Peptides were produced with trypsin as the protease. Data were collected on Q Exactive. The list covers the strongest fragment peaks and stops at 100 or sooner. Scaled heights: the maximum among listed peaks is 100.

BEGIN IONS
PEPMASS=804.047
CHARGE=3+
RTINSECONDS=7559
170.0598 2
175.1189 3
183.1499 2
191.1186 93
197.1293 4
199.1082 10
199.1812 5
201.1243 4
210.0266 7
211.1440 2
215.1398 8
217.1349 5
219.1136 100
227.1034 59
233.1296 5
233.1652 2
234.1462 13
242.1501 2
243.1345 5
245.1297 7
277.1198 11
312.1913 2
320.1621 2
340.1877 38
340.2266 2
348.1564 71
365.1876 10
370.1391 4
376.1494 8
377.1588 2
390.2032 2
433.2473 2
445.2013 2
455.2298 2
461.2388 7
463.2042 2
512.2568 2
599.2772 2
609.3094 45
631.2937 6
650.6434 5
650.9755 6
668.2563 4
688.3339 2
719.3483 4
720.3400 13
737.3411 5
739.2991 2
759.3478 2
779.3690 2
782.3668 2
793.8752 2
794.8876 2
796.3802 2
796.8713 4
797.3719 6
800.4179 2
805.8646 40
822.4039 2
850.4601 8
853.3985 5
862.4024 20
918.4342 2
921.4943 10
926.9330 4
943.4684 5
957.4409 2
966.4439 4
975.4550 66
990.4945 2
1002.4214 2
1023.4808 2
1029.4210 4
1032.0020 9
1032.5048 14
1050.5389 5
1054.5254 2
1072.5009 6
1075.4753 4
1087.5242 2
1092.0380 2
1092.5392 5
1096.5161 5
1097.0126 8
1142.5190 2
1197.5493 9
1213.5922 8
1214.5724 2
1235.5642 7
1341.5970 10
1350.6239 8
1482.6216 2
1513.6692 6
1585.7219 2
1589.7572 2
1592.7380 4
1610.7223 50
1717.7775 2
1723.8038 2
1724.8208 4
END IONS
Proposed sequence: AFELPELPYDYEALQPFMSK with a sodium ion in place of a proton (+21.982 Da); the site is not settled (0.90)
Neutral mass: 2409.119 Da
Labelled peaks: 219.1136 -> b2 | 191.1186 -> a2 | 348.1564 -> b3 | 975.4550 -> y16++ | 227.1034 -> internal-PE | 1610.7223 -> y13 | 609.3094 -> y5 | 805.8646 -> y13++ | 340.1877 -> internal-ELP | 862.4024 -> y14++ | 1032.5048 -> y17++ isotope | 720.3400 -> y6-NH3 | 234.1462 -> y2 | 277.1198 -> internal-FE | 365.1876 -> y3 | 199.1082 -> internal-PE-CO | 921.4943 -> y8 | 1197.5493 -> b10 | 1032.0020 -> y17++ | 215.1398 -> internal-EL-CO | 1097.0126 -> y18++ isotope | 1350.6239 -> y11 | 1213.5922 -> y10 | 850.4601 -> y7 | 245.1297 -> internal-PF | 461.2388 -> b4 | 1513.6692 -> y12 | 797.3719 -> y13-H2O++ isotope | 243.1345 -> internal-EL | 1096.5161 -> y18++ | 1050.5389 -> y9 | 217.1349 -> internal-PF-CO | 853.3985 -> y14-H2O++ | 966.4439 -> y16-H2O++ | 926.9330 -> y15++ | 719.3483 -> y6-H2O | 796.8713 -> y13-H2O++ | 1724.8208 -> y14 isotope | 211.1440 -> internal-LP | 390.2032 -> internal-FEL | 463.2042 -> internal-PFMS | 183.1499 -> internal-LP-CO | 320.1621 -> a3 | 1723.8038 -> y14 | 1023.4808 -> y17-NH3++ | 512.2568 -> y4 | 688.3339 -> y17+++ | 800.4179 -> b7 | 1087.5242 -> y18-H2O++ | 242.1501 -> internal-LQ | 433.2473 -> a4